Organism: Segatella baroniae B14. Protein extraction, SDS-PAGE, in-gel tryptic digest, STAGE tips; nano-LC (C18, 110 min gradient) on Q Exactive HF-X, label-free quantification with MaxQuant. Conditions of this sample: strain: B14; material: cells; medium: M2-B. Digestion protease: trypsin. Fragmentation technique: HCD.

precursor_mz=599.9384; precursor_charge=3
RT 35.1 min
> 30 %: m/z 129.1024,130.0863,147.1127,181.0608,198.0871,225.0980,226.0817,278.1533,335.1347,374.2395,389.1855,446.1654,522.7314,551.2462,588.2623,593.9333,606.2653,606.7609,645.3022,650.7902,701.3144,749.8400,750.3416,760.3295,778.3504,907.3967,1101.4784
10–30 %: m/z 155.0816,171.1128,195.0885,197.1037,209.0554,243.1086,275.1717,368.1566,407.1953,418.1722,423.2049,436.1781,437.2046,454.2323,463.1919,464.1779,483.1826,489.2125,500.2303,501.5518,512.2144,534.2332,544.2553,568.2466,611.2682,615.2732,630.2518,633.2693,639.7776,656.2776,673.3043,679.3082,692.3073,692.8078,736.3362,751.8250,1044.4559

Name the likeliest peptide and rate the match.
QNGPTAQGHFDTHEMK
Conf.: secure
Competing matches: none found

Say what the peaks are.
y1+ (147.1127), y2+ (278.1533), y3+ (407.1953), y4+ (544.2553), y5+ (645.3022), y6+ (760.3295), y7+ (907.3967), y8+ (1044.4559), y8++ (522.7314), y9+ (1101.4784), y9++ (551.2462), y10++ (615.2732), y11++ (650.7902), y12++ (701.3144), y13++ (749.8400), y13+++ (500.2303), y14++ (778.3504), b2+ (243.1086), y1-H2O+ (129.1024), y1-NH3+ (130.0863), y3-H2O+ (389.1855), y10-H2O++ (606.2653), y10-NH3++ (606.7609), y12-H2O++ (692.3073), y12-NH3++ (692.8078), b2-H2O+ (225.0980), b2-NH3+ (226.0817), b8-H2O+ (736.3362), b9-H2O++ (437.2046), b11-H2O++ (568.2466), b14-H2O++ (751.8250), precursor-H2O+++ (593.9333), int(GP) (155.0816), int(GH) (195.0885), int(THE) (368.1566), int(DTHE) (483.1826), y13++ M+1 (750.3416)